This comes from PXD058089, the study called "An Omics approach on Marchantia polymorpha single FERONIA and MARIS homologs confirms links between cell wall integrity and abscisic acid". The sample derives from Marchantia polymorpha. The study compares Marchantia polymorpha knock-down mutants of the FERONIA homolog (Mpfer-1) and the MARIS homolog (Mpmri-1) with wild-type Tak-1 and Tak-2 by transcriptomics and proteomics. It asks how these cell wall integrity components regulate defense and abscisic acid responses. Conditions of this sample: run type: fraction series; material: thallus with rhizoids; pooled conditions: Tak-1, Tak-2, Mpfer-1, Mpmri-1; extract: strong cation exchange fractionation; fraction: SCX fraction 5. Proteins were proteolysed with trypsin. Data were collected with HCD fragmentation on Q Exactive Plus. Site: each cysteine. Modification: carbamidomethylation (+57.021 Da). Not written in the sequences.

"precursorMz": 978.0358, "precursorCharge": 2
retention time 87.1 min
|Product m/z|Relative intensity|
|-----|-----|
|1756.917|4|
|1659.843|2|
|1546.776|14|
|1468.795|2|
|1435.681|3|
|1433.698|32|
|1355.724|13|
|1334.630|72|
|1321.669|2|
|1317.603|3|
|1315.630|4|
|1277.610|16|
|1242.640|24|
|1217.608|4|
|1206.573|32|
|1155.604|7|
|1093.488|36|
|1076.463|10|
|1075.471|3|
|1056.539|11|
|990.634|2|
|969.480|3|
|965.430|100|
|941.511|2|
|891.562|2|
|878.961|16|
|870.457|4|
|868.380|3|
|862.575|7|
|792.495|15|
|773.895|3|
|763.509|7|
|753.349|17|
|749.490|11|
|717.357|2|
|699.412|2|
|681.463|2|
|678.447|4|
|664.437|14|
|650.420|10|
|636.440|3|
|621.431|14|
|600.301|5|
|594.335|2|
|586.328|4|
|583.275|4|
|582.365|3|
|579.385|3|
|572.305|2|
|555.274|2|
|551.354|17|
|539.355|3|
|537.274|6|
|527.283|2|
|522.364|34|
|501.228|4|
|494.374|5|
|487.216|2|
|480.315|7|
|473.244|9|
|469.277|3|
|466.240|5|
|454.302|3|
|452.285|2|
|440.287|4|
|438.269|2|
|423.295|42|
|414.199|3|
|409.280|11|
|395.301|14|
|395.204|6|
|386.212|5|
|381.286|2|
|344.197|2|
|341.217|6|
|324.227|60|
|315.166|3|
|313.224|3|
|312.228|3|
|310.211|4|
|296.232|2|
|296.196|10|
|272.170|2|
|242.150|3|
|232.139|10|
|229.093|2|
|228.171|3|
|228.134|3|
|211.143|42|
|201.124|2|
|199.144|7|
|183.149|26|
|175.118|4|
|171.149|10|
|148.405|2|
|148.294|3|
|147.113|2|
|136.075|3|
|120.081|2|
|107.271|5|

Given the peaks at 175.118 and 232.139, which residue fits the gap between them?
Gap 57.021: glycine (G), residue mass 57.021.

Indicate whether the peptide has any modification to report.
None.

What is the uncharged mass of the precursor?
Neutral mass: 1954.057 Da; formula: (m/z − 1.00728) × 2.

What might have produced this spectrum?
VVPILVGALQPDSEAAYGR, very strong, 99%

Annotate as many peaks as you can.
y1 175.118, y2 232.139, y3 395.204, y4 466.240, y5 537.274, y7 753.349, y8 868.380, y9 965.430, y10 1093.488, y11 1206.573, y12 1277.610, y13 1334.630, y14 1433.698, y14 2+ 717.357, y15 1546.776, y15 2+ 773.895, y17 1756.917, y17 2+ 878.961, b2 199.144, b3 296.196, b4 409.280, b5 522.364, b6 621.431, b7 678.447, b8 749.490, b9 862.575, b10 990.634, y10-H2O 1075.471, y10-NH3 1076.463, y13-NH3 1317.603, y17-NH3 2+ 870.457, a2 171.149, a4 381.286, int(PI-CO) 183.149, int(PI) 211.143, int(VGA) 228.134, int(LQ) 242.150, int(VPI) 310.211, int(PIL) 324.227, int(LVGA) 341.217, int(VPIL) 423.295, int(PILVG) 480.315, int(PILVGA) 551.354, imm. Y 136.075

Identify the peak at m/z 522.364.
m/z 522.364 is due to b5, that is, the first 5 residues (VVPIL), charge 1+.

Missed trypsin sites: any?
There are none.

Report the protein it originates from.
Protein MEMO1 (AXG93_1864s1430, A0A176WR62), residues 201 to 219; number of other genes with the same peptide: 1.

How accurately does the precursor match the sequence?
m/z (calc) = 978.0335; error = +2.4 ppm.